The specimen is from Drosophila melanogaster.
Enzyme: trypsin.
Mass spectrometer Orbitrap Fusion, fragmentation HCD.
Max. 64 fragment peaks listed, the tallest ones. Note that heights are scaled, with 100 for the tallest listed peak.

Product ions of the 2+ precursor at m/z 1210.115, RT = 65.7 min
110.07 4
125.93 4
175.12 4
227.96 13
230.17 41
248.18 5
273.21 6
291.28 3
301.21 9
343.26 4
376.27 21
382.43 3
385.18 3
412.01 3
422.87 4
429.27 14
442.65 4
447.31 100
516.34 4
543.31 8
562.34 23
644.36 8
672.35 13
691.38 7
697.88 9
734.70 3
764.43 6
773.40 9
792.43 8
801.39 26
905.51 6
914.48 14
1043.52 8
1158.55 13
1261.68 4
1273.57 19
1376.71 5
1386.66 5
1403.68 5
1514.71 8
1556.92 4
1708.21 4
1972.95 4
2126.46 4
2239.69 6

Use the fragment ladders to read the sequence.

In neutral form, the 2+ precursor at m/z 1210.115 has a mass of 2418.215 Da.

The y-ion series, read from the C-terminus, with a start of 19.018 (water plus a proton):
y1 376.27: +357.25 = K(+229.16)
y2 447.31: +71.04 = A
y3 562.34: +115.03 = D
y4 691.38: +129.04 = E
y5 792.43: +101.05 = T
y6 905.51: +113.08 = L/I
y 1261.68: +356.17 = an open gap
y 1376.71: +115.03 = D
Remaining mass between the last y ion and MH+: 1042.51 = an open gap

b series from the N-terminal end, starting value H+ (1.007):
b1 301.21: +300.20 = A with the terminal +229.16
b2 429.27: +128.06 = Q
b3 543.31: +114.04 = N
b4 672.35: +129.04 = E
b5 801.39: +129.04 = E
b6 914.48: +113.09 = L/I
b7 1043.52: +129.04 = E
b8 1158.55: +115.03 = D
b9 1273.57: +115.02 = D
b10 1386.66: +113.09 = L/I
b11 1514.71: +128.05 = Q

(tmt)-AQNEELEDDLQLTEDAK(tmt) matches; calculated mass 2418.217 Da. Caveat: nothing in these steps tells L from I.

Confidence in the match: confident, 99%
Peak annotations:
447.31  y_2
230.17  cleaved tag
801.39  b_5
562.34  y_3
376.27  y_1
1273.57  b_9
914.48  b_6
429.27  b_2
1158.55  b_8
672.35  b_4
301.21  b_1
773.40  a_5
792.43  y_5
1514.71  b_11
543.31  b_3
644.36  a_4
1043.52  b_7
691.38  y_4
273.21  a_1
905.51  y_6
1376.71  y_10
1386.66  b_10
1261.68  y_9